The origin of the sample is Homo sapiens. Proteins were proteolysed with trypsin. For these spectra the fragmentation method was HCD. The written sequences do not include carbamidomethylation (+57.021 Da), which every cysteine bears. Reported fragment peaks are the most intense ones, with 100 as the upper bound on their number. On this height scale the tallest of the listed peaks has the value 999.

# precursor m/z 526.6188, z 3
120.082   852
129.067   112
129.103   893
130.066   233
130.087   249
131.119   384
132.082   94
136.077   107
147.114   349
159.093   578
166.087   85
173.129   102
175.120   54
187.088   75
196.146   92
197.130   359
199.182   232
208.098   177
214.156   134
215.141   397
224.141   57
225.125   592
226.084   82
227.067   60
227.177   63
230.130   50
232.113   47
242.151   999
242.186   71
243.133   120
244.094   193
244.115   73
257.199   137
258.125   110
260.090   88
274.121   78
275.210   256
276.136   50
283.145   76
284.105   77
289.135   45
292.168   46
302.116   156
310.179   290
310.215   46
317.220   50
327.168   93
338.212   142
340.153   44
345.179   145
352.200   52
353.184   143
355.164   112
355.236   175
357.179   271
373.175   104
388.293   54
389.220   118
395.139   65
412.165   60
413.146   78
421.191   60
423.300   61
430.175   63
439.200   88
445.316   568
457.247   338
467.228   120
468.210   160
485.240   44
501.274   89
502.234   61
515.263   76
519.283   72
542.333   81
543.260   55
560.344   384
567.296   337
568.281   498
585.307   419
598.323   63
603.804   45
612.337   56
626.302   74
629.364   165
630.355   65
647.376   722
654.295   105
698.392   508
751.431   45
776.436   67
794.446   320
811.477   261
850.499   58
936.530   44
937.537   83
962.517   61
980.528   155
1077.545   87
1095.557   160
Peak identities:
120.082  immonium F
129.103  y1-18
130.087  y1-17
147.114  y1
159.093  immonium W
214.156  a2
224.141  b2-18
225.125  b2-17
242.151  b2
242.186  internal IK
244.094  internal QD
257.199  y2-18
260.090  internal SN[Deamidated]G
274.121  internal DW-28
275.210  y2
302.116  internal DW
338.212  b3-17
355.236  b3
357.179  internal IQD
373.175  internal SN[Deamidated]GI
388.293  y3
421.191  internal WFS
430.175  internal QDW
445.316  y4
485.240  internal QIQD
543.260  internal IQDW
560.344  y5
598.323  b5
629.364  y6-18
630.355  y6-17
647.376  y6
776.436  y7-18
794.446  y7
962.517  y8-18
980.528  y8
1077.545  y9-18
1095.557  y9
Leading candidate: IQIQDWFSN[Deamidated]GIKK, near certain
Modifications: deamidation on N9 | Elemental formula: C73H112N18O21 | Mass error: +6.1 ppm | Intensity explained: 53% | Bond coverage: 11 of 12 | Protein: E3 ubiquitin-protein ligase MYCBP2 (MYCBP2, O75592) | Protein positions: 335-347 | Taxon: Homo sapiens | Observed mass: 1576.835 Da